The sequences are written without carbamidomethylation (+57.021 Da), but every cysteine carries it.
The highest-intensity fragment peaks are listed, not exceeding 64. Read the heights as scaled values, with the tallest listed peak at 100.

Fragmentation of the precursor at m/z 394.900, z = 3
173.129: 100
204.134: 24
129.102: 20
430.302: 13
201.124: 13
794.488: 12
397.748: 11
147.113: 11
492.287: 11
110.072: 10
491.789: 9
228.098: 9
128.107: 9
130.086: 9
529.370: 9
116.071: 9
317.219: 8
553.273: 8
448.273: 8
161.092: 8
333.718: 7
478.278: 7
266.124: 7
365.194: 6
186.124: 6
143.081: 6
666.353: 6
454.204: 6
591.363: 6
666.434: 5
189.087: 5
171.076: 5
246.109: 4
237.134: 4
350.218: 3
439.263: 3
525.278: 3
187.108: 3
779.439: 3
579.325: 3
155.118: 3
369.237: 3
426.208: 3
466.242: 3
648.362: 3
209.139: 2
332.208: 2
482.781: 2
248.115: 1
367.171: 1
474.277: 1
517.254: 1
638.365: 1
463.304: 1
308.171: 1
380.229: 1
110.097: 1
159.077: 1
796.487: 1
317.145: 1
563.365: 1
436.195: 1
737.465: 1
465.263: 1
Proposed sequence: TVSTGAHVLLGK 0.99
Modifications: none; Molecular formula: C52H91N15O16; Explained intensity: 80%; Backbone bonds with an ion: 10 of 11; Source protein: Glucokinase regulatory protein (GCKR, Q14397); Position in protein: 488-499; Order taken from the database: T1-V2
Fragment annotation:
* 110.07 = H immonium
* 129.10 = y1-H2O
* 130.09 = y1-NH3
* 147.11 = y1
* 159.08 = TG internal
* 161.09 = ST-CO internal
* 171.08 = ST-H2O internal
* 173.13 = a2
* 186.12 = y2-H2O
* 187.11 = y2-NH3
* 189.09 = ST internal
* 201.12 = b2
* 204.13 = y2
* 209.14 = HV-CO internal
* 228.10 = STG-H2O internal
* 237.13 = HV internal
* 246.11 = STG internal
* 266.12 = GAH internal
* 308.17 = AHV internal
* 317.15 = STGA internal
* 317.22 = y3
* 333.72 = y6++
* 350.22 = HVL internal
* 365.19 = GAHV internal
* 367.17 = TGAH internal
* 369.24 = y7++
* 397.75 = y8++
* 430.30 = y4
* 439.26 = y9-H2O++
* 448.27 = y9++
* 463.30 = HVLL internal
* 482.78 = y10-H2O++
* 491.79 = y10++
* 492.29 = y10++ M+1
* 529.37 = y5
* 666.43 = y6
* 737.47 = y7
* 794.49 = y8

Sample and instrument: The sample was sourced from Homo sapiens. Frag. method: HCD.